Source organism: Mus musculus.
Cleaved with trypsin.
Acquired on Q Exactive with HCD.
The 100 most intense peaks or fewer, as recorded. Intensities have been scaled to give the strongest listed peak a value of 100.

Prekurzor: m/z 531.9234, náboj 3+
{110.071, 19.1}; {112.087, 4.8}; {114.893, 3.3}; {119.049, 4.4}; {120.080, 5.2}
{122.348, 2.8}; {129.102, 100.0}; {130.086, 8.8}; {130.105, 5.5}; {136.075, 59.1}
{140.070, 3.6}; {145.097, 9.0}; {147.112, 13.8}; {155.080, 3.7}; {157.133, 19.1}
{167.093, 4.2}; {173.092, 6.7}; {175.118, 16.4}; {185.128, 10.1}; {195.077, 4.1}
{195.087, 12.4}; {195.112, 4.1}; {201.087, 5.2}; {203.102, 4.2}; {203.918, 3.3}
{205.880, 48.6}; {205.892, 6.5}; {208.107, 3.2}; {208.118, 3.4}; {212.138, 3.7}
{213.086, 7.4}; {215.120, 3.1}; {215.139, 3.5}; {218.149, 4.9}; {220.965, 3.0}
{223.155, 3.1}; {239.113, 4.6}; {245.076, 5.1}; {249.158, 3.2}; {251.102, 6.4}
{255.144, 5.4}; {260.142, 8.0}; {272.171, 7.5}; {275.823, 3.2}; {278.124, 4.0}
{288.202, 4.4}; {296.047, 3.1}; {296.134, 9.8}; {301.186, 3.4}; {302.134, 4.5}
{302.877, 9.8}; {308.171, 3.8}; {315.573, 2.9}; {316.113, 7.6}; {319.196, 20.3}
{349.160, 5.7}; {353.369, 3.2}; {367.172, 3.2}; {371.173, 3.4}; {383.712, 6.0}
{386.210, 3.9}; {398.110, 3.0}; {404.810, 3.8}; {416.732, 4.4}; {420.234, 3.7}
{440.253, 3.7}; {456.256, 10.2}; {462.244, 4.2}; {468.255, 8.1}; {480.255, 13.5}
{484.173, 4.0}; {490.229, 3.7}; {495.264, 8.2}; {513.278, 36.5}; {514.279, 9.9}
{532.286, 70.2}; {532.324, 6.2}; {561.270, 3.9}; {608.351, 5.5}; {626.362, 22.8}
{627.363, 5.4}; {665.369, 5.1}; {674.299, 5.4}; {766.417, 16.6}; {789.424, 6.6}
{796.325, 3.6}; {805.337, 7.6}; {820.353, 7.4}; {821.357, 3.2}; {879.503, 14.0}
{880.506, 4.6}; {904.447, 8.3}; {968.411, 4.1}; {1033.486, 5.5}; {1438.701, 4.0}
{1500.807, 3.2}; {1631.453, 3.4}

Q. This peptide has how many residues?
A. A total of 14 residues.

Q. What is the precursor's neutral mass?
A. In daltons, 1592.748, from (m/z − 1.00728) × 3.

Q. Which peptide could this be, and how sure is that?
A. MKETAEN(+0.98)YLGHTAK
Reliability: 0.99

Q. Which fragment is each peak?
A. 129.102 is y1-18, 136.075 is Y immonium, 513.278 is y5, 626.362 is y6, 319.196 is y3, 110.071 is H immonium, 147.112 is y1, 456.256 is y4, 514.279 is y5 13C, 296.134 is internal-GHT, 130.086 is y1-17, 904.447 is y8, 495.264 is y5-18, 260.142 is b2, 805.337 is b7, 316.113 is internal-AEN(+0.98), 789.424 is y7, 1033.486 is y9, 130.105 is y1-18 13C, 608.351 is y6-18, 627.363 is y6 13C, 218.149 is y2, 302.134 is internal-ETA, 968.411 is b8, 278.124 is internal-GHT-18, 561.270 is b5, 386.210 is y7-18^2, 308.171 is internal-LGH, 490.229 is b4, 371.173 is b3-18, 301.186 is y3-18, 367.172 is internal-GHTA

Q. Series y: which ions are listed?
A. y1, y2, y3, y4, y5, y6, y7, y8 and y9.

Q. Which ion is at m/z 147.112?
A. The identity of the m/z 147.112 peak is y1: the last residue (K), charge 1+.

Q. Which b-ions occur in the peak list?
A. b2, b4, b5, b7 and b8.